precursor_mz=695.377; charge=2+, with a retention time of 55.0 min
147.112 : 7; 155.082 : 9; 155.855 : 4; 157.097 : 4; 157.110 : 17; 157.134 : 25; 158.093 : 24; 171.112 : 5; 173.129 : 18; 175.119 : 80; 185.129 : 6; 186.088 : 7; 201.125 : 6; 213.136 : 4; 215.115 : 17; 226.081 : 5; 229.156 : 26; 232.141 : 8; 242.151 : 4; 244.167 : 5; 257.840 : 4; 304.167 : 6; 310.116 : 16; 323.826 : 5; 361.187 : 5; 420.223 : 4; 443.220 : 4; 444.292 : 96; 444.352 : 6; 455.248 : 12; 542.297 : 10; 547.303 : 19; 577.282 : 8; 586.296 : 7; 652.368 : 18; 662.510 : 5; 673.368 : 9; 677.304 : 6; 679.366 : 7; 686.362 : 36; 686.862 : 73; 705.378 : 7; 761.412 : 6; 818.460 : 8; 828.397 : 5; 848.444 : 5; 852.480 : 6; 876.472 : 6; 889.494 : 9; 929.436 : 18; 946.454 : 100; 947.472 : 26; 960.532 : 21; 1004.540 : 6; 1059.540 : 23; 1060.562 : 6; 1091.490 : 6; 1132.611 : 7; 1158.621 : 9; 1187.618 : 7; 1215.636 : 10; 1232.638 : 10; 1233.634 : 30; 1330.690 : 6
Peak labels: 157.097 internal-GV | 157.110 y1-H2O | 158.093 y1-NH3 | 175.119 y1 | 186.088 internal-QG | 215.115 y2-NH3 | 232.141 y2 | 444.292 y4 | 542.297 b5 | 686.362 precursor-H2O^2 | 686.862 precursor-NH3^2 | 761.412 y7 | 848.444 y8 | 929.436 b9-NH3 | 946.454 b9 | 1004.540 y10 | 1059.540 b10 | 1132.611 y11 | 1158.621 b11 | 1215.636 b12 | 1233.634 y12
Peptide matches:
1) RTQGVSTTDLVGR: secure, 99%
Molecular formula: C56H100N20O21
Monoisotopic mass: 1388.7372 Da
Intensity explained: 60%
Bond coverage: 9 of 12
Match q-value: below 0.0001
Organism: Homo sapiens
Observed mass: 1388.739 Da
Residues whose order the peaks leave open: G4-V5, T7-D9

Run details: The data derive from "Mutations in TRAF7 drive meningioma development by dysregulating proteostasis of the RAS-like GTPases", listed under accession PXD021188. Sample source (organism): Homo sapiens. Protease used: trypsin. The instrument was Q Exactive HF.